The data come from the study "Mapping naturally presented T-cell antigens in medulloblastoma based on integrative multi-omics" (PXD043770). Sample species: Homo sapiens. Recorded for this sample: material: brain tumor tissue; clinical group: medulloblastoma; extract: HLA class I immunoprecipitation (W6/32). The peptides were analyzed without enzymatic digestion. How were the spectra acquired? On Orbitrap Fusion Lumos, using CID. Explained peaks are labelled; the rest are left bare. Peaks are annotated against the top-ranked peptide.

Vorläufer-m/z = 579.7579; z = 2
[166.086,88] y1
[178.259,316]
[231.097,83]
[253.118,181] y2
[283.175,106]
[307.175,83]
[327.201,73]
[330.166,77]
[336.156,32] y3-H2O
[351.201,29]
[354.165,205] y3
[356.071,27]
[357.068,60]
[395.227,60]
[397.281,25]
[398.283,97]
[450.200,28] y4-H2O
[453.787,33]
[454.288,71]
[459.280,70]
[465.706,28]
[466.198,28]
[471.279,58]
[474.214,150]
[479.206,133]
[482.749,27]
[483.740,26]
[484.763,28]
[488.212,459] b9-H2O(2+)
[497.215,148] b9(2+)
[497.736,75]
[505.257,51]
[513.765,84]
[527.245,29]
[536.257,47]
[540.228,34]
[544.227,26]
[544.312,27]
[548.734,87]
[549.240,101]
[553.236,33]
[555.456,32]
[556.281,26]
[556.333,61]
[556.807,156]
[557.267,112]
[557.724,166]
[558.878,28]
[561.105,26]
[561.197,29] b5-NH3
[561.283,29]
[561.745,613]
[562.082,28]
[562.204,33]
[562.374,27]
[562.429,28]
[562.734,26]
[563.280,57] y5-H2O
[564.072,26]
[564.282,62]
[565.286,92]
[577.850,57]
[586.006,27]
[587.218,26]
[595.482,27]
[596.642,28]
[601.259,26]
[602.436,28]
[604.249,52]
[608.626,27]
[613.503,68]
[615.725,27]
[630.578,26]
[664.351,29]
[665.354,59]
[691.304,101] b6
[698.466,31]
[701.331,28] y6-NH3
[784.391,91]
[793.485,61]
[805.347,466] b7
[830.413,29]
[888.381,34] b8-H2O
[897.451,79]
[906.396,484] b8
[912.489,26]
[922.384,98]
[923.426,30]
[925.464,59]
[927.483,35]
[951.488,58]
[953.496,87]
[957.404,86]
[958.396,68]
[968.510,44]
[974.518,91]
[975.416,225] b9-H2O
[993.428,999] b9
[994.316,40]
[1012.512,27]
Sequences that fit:
  (-17.03)-QEEAHLNTSF | fairly confident, 90%
Chemical formula: C50H71N13O19
Error: +2.0 ppm
Explained intensity: 40%
Backbone bonds with an ion: 4 of 9
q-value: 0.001
Neutral mass: 1157.501 Da
Stretches of unproven order: Q1-L6